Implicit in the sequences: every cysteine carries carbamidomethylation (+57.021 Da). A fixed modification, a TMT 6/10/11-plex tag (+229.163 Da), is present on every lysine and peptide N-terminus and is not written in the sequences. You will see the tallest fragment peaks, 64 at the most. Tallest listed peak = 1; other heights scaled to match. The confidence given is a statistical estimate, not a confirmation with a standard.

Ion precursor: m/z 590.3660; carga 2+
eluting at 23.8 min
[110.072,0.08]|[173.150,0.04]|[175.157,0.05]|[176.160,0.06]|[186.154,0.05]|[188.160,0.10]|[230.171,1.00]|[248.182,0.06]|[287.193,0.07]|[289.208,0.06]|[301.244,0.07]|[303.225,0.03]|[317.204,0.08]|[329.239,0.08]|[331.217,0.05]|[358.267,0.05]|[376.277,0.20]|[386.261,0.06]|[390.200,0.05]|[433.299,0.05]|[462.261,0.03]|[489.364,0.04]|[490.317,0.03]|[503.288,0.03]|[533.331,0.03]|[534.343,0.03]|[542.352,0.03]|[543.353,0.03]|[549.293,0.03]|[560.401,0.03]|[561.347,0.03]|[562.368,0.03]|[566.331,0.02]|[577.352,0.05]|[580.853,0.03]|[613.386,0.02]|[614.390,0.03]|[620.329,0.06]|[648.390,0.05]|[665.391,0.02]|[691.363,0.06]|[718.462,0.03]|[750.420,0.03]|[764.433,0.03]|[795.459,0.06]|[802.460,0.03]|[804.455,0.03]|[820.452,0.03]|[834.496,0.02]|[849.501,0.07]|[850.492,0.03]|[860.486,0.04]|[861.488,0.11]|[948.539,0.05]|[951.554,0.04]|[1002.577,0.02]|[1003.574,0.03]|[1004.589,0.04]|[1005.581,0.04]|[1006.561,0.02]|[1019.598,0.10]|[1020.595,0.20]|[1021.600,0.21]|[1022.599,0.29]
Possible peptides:
1) TMSAALK, 0.90
Molecular formula: C46[13C]8H96N10[15N]2O14S
Monoisotopic mass: 1178.7099 Da
Error: +6.4 ppm
Matched intensity: 38%
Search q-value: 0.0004
Protein match: Lipoamide acyltransferase component of branched-chain alpha-keto acid dehydrogenase complex, mitochondrial (DBT, P11182)
Precursor neutral mass: 1178.717 Da
Stretches of unproven order: none
Ion assignments: tag ion 230.171, a1 303.225, b1 331.217, y1-H2O 358.267, y1 376.277, b2 462.261, y2 489.364, b3 549.293, y3 560.401, b4 620.329, b5 691.363, y5 718.462, b6 804.455, y6 849.501

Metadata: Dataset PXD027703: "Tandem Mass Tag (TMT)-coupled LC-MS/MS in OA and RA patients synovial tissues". The sample was taken from Homo sapiens. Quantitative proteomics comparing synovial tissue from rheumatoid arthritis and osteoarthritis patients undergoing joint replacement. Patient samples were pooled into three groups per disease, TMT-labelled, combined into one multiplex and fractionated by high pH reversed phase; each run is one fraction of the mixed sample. The sample: run type: fraction series; material: synovial tissue; mixed groups: rheumatoid arthritis pools and osteoarthritis pools; extract: high pH reversed-phase peptide fraction. Protein cleavage by trypsin. The instrument was Q Exactive, and the fragmentation method was HCD.